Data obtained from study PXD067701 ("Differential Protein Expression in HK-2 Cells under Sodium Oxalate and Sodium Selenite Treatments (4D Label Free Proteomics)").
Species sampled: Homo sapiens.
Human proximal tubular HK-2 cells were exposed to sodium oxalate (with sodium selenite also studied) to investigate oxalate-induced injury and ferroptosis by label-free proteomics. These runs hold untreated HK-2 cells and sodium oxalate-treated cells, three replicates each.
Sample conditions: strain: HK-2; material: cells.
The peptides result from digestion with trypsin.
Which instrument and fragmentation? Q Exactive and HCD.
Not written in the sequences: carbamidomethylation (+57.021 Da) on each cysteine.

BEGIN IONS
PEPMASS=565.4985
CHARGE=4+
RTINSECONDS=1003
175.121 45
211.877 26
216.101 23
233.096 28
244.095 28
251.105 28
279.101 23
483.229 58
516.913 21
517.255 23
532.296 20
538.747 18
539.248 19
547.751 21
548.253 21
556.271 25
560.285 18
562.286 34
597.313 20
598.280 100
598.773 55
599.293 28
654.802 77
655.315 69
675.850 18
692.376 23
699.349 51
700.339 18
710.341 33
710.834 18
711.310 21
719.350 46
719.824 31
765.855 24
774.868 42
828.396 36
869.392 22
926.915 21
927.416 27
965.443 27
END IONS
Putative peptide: YDQDGDQELTEHEHQQMR
Posterior probability: 99%
Not ruled out: none found
Modified residues: none
Formula: C91H135N29O37S
Monoisotopic mass: 2257.9294 Da
Precursor error: +15.7 ppm
Share of listed intensity explained: 60%
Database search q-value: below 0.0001
Protein's organism: Homo sapiens
Marked peaks: 175.121 [y1]; 562.286 [y4]; 699.349 [y5]; 828.396 [y6]; 965.443 [y7]; 483.229 [y7++]; 547.751 [y8++]; 598.280 [y9++]; 654.802 [y10++]; 719.350 [y11++]; 869.392 [y14++]; 926.915 [y15++]; 279.101 [b2]; 538.747 [y8-H2O++]; 539.248 [y8-NH3++]; 710.341 [y11-H2O++]; 710.834 [y11-NH3++]; 774.868 [y12-NH3++]; 251.105 [a2]; 548.253 [y8++ isotope]; 927.416 [y15++ isotope]